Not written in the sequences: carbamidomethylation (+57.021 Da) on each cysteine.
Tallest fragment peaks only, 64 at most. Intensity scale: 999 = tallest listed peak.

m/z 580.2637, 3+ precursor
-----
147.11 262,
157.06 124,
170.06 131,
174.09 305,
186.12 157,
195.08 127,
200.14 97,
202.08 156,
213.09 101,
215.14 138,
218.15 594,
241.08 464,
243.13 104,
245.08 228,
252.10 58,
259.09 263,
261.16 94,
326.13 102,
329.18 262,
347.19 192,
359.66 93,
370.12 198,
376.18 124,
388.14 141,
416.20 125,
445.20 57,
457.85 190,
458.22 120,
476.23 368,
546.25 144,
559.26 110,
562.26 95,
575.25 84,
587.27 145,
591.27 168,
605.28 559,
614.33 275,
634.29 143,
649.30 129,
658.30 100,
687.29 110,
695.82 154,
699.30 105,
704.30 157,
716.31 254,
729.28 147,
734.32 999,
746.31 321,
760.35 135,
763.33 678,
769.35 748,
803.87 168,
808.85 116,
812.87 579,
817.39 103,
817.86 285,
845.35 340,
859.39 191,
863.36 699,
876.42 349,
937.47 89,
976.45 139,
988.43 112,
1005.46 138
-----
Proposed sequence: NSFREQ[Deamidated]LEEEEEAK
ID confidence: confident
Could also be: none found
Modified residues: deamidation on Q6 | Calculated mass: 1737.7693 Da | Matched intensity: 73% | Bonds covered: 12 of 13 | Protein: Myosin-9 (MYH9, P35579) | Protein positions: 1339-1352 | Taxon: Homo sapiens | Measured neutral mass: 1737.769 Da | Residues whose order the peaks leave open: R4-E5
Marked peaks: 147.11 [y1] | 218.15 [y2] | 347.19 [y3] | 476.23 [y4] | 605.28 [y5] | 734.32 [y6] | 863.36 [y7] | 976.45 [y8] | 695.82 [y11++] | 769.35 [y12++] | 812.87 [y13++] | 202.08 [b2] | 634.29 [b5] | 763.33 [b6] | 876.42 [b7] | 1005.46 [b8] | 200.14 [y2-H2O] | 329.18 [y3-H2O] | 458.22 [y4-H2O] | 587.27 [y5-H2O] | 716.31 [y6-H2O] | 845.35 [y7-H2O] | 760.35 [y12-H2O++] | 803.87 [y13-H2O++] | 746.31 [b6-NH3] | 859.39 [b7-NH3] | 988.43 [b8-NH3] | 174.09 [a2] | 215.14 [int. Q[Deamidated]L-CO] | 241.08 [int. EQ[Deamidated]-H2O] | 243.13 [int. Q[Deamidated]L] | 259.09 [int. EQ[Deamidated]] | 370.12 [int. EEE-H2O] | 388.14 [int. EEE] | 562.26 [int. FREQ[Deamidated]]

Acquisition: The origin of the sample is Homo sapiens. The sample: strain: U2OS; material: whole cell lysate; method: SILAC (light vs heavy arginine), Q Exactive Top10 DDA. Digestion enzyme: trypsin. Fragmented using HCD.